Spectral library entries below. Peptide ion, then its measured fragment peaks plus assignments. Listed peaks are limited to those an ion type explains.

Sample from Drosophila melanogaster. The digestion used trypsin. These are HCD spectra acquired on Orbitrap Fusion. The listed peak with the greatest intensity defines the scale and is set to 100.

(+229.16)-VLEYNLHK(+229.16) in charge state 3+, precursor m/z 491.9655
<pre>
376.275 ... 100 = y(1)
571.365 ... 93 = b(3)
513.334 ... 68 = y(2)
230.170 ... 64 = intact tag
257.171 ... 46 = y(2)++
848.472 ... 40 = b(5)
136.076 ... 38 = Y immonium
734.429 ... 36 = b(4)
442.322 ... 35 = b(2)
329.238 ... 32 = b(1)
301.243 ... 14 = a(1)
543.370 ... 12 = a(3)
626.419 ... 10 = y(3)
820.477 ... 10 = a(5)
706.434 ... 9 = a(4)
278.113 ... 5 = int(YN)
961.556 ... 4 = b(6)
495.324 ... 4 = y(2)-H2O
740.462 ... 4 = y(4)
414.328 ... 4 = a(2)
313.713 ... 4 = y(3)++
251.150 ... 3 = int(LH)
243.134 ... 3 = int(LE)
359.249 ... 3 = y(1)-NH3
933.561 ... 3 = a(6)
</pre>
ID confidence: secure, 99%

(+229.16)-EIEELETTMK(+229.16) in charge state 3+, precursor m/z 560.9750
<pre>
730.381 ... 100 = b(4)
507.315 ... 52 = y(2)
376.275 ... 52 = y(1)
601.339 ... 37 = b(3)
843.465 ... 34 = b(5)
608.363 ... 27 = y(3)
709.411 ... 22 = y(4)
972.507 ... 16 = b(6)
472.296 ... 16 = b(2)
702.386 ... 15 = a(4)
230.170 ... 13 = intact tag
359.212 ... 11 = b(1)
185.092 ... 6 = int(TT-H2O)
815.470 ... 6 = a(5)
820.443 ... 6 = y(5)-H2O
838.453 ... 6 = y(5)
1055.545 ... 5 = b(7)-H2O
573.344 ... 4 = a(3)
444.301 ... 4 = a(2)
175.108 ... 3 = int(TT-CO)
243.133 ... 3 = int(IE)
944.513 ... 3 = a(6)
203.102 ... 3 = int(TT)
712.371 ... 3 = b(4)-H2O
331.217 ... 2 = a(1)
825.455 ... 2 = b(5)-H2O
215.139 ... 2 = int(IE-CO)
</pre>
ID confidence: secure, 99%

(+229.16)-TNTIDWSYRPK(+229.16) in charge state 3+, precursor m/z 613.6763
<pre>
473.327 ... 100 = y(2)
230.170 ... 88 = intact tag
533.806 ... 72 = y(6)++ 13C
774.418 ... 69 = b(5)
533.304 ... 57 = y(6)++
376.274 ... 39 = y(1)
546.307 ... 20 = b(3)
159.091 ... 18 = W immonium
136.075 ... 17 = Y immonium
331.217 ... 11 = b(1)
659.391 ... 10 = b(4)
445.259 ... 9 = b(2)
237.167 ... 8 = y(2)++
862.497 ... 8 = y(5)-NH3
</pre>
ID confidence: secure, 99%

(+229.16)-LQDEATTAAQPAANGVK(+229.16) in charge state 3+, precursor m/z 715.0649
<pre>
885.536 ... 100 = y(7)
376.276 ... 61 = y(1)
786.420 ... 60 = b(5)
586.340 ... 45 = b(3)
532.366 ... 44 = y(3)
646.409 ... 44 = y(4)
717.446 ... 40 = y(5)
970.505 ... 30 = b(7)-H2O
869.458 ... 26 = b(6)-H2O
887.468 ... 26 = b(6)
230.170 ... 25 = intact tag
1059.552 ... 25 = b(8)
1130.589 ... 24 = b(9)
788.483 ... 21 = y(6)
169.097 ... 20 = int(PA)
988.515 ... 20 = b(7)
471.313 ... 18 = b(2)
475.344 ... 17 = y(2)
868.509 ... 13 = y(7)-NH3
141.102 ... 12 = int(PA-CO)
1258.648 ... 12 = b(10)
1041.542 ... 11 = b(8)-H2O
240.134 ... 11 = int(PAA)
443.271 ... 11 = y(7)++
343.254 ... 11 = b(1)
629.382 ... 8 = y(4)-NH3
700.419 ... 7 = y(5)-NH3
758.425 ... 7 = a(5)
996.568 ... 7 = y(8)-NH3
</pre>
ID confidence: secure, 99%

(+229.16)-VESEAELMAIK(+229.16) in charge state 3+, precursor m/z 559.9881
<pre>
874.435 ... 100 = b(6)
376.275 ... 52 = y(1)
489.359 ... 48 = y(2)
745.392 ... 38 = b(5)
674.355 ... 36 = b(4)
987.519 ... 26 = b(7)
691.437 ... 25 = y(4)
230.170 ... 12 = intact tag
846.440 ... 12 = a(6)
458.281 ... 7 = b(2)
545.313 ... 6 = b(3)
329.238 ... 5 = b(1)
201.087 ... 5 = int(EA)
646.361 ... 5 = a(4)
717.398 ... 3 = a(5)
804.521 ... 3 = y(5)
175.090 ... 3 = int(MA-CO)
959.524 ... 3 = a(7)
217.137 ... 3 = int(LM-CO)
656.345 ... 2 = b(4)-H2O
203.085 ... 2 = int(MA)
301.243 ... 2 = a(1)
856.425 ... 2 = b(6)-H2O
527.302 ... 2 = b(3)-H2O
1118.559 ... 2 = b(8)
245.132 ... 2 = int(LM)
727.382 ... 1 = b(5)-H2O
969.509 ... 1 = b(7)-H2O
1189.596 ... 1 = b(9)
359.249 ... 1 = y(1)-NH3
</pre>
ID confidence: secure, 99%

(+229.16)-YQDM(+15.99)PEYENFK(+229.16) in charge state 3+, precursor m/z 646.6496
<pre>
636.318 ... 100 = b(3)
376.275 ... 58 = y(1)
783.354 ... 56 = b(4)
230.170 ... 46 = intact tag
637.386 ... 30 = y(3)
523.344 ... 25 = y(2)
227.102 ... 23 = int(PE)
719.356 ... 21 = b(4)-CH4SO
929.492 ... 21 = y(5)
136.076 ... 20 = Y immonium
766.429 ... 19 = y(4)
199.108 ... 15 = int(PE-CO)
521.291 ... 14 = b(2)
393.233 ... 12 = b(1)
945.451 ... 10 = b(6)-CH4SO
1009.449 ... 8 = b(6)
749.400 ... 6 = y(4)-NH3
620.359 ... 5 = y(3)-NH3
748.418 ... 5 = y(4)-H2O
</pre>
ID confidence: secure, 99%